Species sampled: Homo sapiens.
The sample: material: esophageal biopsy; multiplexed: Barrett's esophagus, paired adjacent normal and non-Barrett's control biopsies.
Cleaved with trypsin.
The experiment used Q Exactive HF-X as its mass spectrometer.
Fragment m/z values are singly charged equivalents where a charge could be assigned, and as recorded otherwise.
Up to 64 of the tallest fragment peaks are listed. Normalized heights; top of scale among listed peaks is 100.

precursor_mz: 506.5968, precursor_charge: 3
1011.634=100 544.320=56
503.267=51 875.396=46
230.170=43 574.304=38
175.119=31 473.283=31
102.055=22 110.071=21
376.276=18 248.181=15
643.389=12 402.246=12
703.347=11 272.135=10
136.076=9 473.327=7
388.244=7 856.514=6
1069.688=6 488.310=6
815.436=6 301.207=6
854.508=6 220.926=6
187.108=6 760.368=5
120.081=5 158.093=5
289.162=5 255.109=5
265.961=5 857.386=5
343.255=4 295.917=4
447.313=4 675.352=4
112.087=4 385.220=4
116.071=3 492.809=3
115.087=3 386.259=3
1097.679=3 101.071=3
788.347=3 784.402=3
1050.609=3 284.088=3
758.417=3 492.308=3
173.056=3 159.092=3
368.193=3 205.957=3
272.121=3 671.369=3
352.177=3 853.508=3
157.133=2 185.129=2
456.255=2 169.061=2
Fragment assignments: y1 = 175.119, y2 = 289.162, y3 = 402.246, y4 = 473.283, y5 = 544.320, y6 = 643.389, y7 = 758.417, y8 = 815.436, b1 = 301.207, b2 = 388.244, b3 = 503.267, b4 = 574.304, b5 = 703.347, b6 = 760.368, b7 = 875.396, y1-NH3 = 158.093, y2-NH3 = 272.135, y3-NH3 = 385.220, y4-NH3 = 456.255, b7-H2O = 857.386, a5 = 675.352, internal AL-CO = 157.133, internal GD = 173.056, internal AL = 185.129, imm E = 102.055, imm R-NH3 = 112.087, tag ion = 230.170
Interpretation: (tmt)-ASDAEGDVAALNR (confident, 99%)
Molecular formula: C59[13C]4H105N18[15N]O24; Precursor error: +0.1 ppm; Intensity explained: 59%; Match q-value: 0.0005; Taxon: Homo sapiens; Precursor neutral mass: 1516.769 Da; Residues whose order the peaks leave open: none